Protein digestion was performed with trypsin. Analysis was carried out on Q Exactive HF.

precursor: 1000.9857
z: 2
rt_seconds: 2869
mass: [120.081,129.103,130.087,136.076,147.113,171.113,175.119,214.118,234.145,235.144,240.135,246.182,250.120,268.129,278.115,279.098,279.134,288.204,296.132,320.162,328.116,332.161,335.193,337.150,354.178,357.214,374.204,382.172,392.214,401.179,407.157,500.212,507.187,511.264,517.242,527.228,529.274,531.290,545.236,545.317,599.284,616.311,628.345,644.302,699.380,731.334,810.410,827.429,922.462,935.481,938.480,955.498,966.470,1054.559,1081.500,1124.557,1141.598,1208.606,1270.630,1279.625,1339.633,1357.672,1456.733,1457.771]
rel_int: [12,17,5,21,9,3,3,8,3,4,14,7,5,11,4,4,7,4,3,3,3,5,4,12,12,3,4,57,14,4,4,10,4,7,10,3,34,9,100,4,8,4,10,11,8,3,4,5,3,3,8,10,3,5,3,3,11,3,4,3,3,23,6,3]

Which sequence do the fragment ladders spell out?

The 2+ precursor at m/z 1000.9857 corresponds to a neutral mass of 1999.957 Da.

The y ladder begins at 19.018 (water plus a proton) and is read from the C-terminus:
y1 147.113: +128.095 = K
y2 234.145: +87.032 = S
y3 335.193: +101.048 = T
y4 392.214: +57.021 = G
y5 529.274: +137.060 = H
y6 628.345: +99.071 = V
y7 699.380: +71.035 = A
y8 827.429: +128.049 = Q
y9 955.498: +128.069 = Q
y10 1054.559: +99.061 = V
y11 1141.598: +87.039 = S
y12 1270.630: +129.032 = E
y13 1357.672: +87.042 = S
y14 1456.733: +99.061 = V
Gap from the last y ion to MH+: 544.23 = an unread stretch

b series, N-terminal end first, starting from the mass of a proton (1.007):
b(n) 268.129: +267.122 = an unread stretch
b(n) 382.172: +114.043 = N
b(n) 545.236: +163.064 = Y
b(n) 644.302: +99.066 = V
b(n) 731.334: +87.032 = S

Combined: {267.122}NYVSESVQQAVHGTSK. These steps give only the mass of each gap.

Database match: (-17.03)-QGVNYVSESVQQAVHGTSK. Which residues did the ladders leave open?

267.122 = (-17.03)-QGV (calculated 267.122)
Calculated mass 1999.960 Da; observed 1999.957 Da.

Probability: 0.99
Peak labels: 129.10 y1-H2O; 130.09 y1-NH3; 136.08 immonium Y; 147.11 y1; 171.11 int. AV; 214.12 int. VN; 234.15 y2; 240.14 a3; 250.12 b3-H2O; 268.13 b3; 278.12 int. NY; 335.19 y3; 354.18 a4; 374.20 y4-H2O; 382.17 b4; 392.21 y4; 511.26 y5-H2O; 517.24 a5; 527.23 b5-H2O; 529.27 y5; 545.24 b5; 616.31 a6; 628.35 y6; 644.30 b6; 699.38 y7; 731.33 b7; 810.41 y15(2+); 827.43 y8; 938.48 y9-NH3; 955.50 y9; 1054.56 y10; 1141.60 y11; 1270.63 y12; 1357.67 y13; 1456.73 y14